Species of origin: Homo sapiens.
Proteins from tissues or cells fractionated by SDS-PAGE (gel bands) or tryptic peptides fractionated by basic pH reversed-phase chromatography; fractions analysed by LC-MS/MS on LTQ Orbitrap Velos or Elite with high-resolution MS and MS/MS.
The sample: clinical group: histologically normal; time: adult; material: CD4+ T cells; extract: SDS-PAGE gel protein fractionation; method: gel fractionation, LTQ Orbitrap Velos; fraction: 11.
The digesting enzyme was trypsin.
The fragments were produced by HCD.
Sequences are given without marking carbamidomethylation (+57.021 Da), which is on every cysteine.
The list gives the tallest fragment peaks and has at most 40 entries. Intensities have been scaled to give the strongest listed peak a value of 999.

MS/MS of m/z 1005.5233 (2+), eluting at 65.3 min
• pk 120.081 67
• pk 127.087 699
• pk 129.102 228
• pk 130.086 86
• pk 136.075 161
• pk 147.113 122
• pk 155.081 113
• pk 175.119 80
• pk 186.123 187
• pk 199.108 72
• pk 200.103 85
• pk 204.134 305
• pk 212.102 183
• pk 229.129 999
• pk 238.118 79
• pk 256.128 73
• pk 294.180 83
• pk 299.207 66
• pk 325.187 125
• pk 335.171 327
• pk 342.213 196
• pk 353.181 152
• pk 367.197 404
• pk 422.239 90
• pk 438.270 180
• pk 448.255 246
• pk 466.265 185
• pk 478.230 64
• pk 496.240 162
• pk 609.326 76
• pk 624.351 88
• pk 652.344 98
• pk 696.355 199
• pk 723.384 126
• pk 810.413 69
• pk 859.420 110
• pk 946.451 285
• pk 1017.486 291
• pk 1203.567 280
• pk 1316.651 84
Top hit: (carb)-GKLPGPTLWASYSLEYGK, high, 99%
Modified residues: carbamylation on the N-terminus; Calculated monoisotopic mass: 2009.0258 Da; Intensity explained: 81%; Taxon: Homo sapiens; Neutral mass: 2009.032 Da; Order not fixed by the main ion series: G1-K2, P4-T7
Interpreted peaks:
- 147.113: y1
- 204.134: y2
- 367.197: y3
- 496.240: y4
- 609.326: y5
- 696.355: y6
- 859.420: y7
- 946.451: y8
- 1017.486: y9
- 1203.567: y10
- 1316.651: y11
- 229.129: b2
- 342.213: b3
- 129.102: y1-H2O
- 130.086: y1-NH3
- 186.123: y2-H2O
- 478.230: y4-H2O
- 212.102: b2-NH3
- 325.187: b3-NH3
- 422.239: b4-NH3
- 127.087: int. PG-CO
- 155.081: int. PG
- 199.108: int. PT
- 238.118: int. GPT-H2O
- 256.128: int. GPT
- 353.181: int. PGPT
- 466.265: int. PGPTL
- 652.344: int. PGPTLW
- 136.075: Imm-Y